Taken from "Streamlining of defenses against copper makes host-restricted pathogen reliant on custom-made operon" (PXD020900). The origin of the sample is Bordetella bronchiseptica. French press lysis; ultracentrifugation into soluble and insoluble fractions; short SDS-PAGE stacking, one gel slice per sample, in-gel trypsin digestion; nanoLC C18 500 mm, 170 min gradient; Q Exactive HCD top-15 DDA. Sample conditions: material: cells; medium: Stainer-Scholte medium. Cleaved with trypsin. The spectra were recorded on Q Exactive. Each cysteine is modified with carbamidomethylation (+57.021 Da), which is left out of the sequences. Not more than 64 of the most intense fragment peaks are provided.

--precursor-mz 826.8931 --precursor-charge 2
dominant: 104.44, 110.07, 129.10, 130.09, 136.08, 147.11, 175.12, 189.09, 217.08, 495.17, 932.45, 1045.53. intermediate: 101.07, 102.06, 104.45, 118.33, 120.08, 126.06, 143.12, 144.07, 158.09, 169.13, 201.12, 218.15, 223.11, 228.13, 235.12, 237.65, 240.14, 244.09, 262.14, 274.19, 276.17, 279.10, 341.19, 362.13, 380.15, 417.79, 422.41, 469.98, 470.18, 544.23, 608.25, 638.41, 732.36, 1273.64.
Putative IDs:
1) DTYDLIAERGEQDK (confidence 0.99)
Monoisotopic mass: 1651.7689 Da; Explained intensity: 58%; Bonds covered: 8 of 13; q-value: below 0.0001; Species: Bordetella bronchiseptica; Neutral mass: 1651.772 Da
Identified fragments:
136.08  imm. Y
129.10  y(1)-H2O
932.45  y(8)
495.17  b(4)
147.11  y(1)
217.08  b(2)
1045.53  y(9)
189.09  a(2)
130.09  y(1)-NH3
1273.64  y(11)
262.14  y(2)
102.06  imm. E
101.07  imm. Q
380.15  b(3)
279.10  int(YD)
362.13  b(3)-H2O
732.36  y(6)
244.09  int(QD)
608.25  b(5)